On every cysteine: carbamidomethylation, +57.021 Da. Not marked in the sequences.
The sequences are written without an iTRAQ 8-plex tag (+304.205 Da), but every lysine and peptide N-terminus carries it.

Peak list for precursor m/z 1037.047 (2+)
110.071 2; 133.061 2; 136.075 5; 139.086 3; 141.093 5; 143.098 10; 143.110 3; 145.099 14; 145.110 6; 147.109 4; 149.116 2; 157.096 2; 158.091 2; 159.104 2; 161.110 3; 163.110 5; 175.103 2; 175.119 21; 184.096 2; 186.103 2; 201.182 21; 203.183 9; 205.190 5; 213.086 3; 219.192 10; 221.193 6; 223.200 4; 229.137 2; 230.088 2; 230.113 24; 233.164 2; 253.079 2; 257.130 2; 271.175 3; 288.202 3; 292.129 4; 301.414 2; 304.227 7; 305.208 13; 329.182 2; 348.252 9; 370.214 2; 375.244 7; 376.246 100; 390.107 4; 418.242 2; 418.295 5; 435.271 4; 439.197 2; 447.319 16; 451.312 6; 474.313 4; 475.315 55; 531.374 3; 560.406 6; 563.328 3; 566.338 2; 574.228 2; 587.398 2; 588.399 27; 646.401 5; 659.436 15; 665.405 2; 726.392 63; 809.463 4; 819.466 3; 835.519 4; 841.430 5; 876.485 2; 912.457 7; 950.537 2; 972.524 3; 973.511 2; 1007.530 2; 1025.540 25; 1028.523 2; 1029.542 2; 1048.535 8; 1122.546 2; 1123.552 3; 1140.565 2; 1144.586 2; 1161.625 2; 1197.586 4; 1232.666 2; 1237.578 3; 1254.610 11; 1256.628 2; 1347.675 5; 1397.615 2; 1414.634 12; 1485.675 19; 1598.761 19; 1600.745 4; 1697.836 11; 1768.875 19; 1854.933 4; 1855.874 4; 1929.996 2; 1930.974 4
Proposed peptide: AVLACGGDIADYQFIR
Assignment confidence: 0.99
Runners-up: none found
Mods: only the fixed ones; Chemical formula: C85[13C]7H145N24[15N]O27S; Explained intensity: 64%; Source protein: Proteasome subunit beta (C7M84_015841, A0A423SPQ8); Protein positions: 29-44; Species: Penaeus vannamei; Measured neutral mass: 2072.079 Da
Ion assignments:
- 175.119: y1
- 288.202: y2
- 435.271: y3
- 563.328: y4
- 726.392: y5
- 841.430: y6
- 912.457: y7
- 1025.540: y8
- 1140.565: y9
- 1197.586: y10
- 1254.610: y11
- 1414.634: y12
- 1485.675: y13
- 1598.761: y14
- 1697.836: y15
- 376.246: b1
- 475.315: b2
- 588.399: b3
- 659.436: b4
- 819.466: b5
- 876.485: b6
- 1048.535: b8
- 1161.625: b9
- 1232.666: b10
- 1347.675: b11
- 158.091: y1-NH3
- 271.175: y2-NH3
- 418.242: y3-NH3
- 1007.530: y8-H2O
- 1122.546: y9-H2O
- 1123.552: y9-NH3
- 1237.578: y11-NH3
- 1397.615: y12-NH3
- 348.252: a1
- 447.319: a2
- 560.406: a3
- 1028.523: prec-NH3²⁺
- 292.129: internal YQ
- 390.107: internal CGGD
- 439.197: internal YQF
- 136.075: imm. Y

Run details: Organism(s): Penaeus vannamei. Sample details: material: hepatopancreas; treatment: white spot syndrome virus infection; time: 12 h post infection. Peptides were produced with trypsin as the protease. The peptides were measured on Q Exactive HF.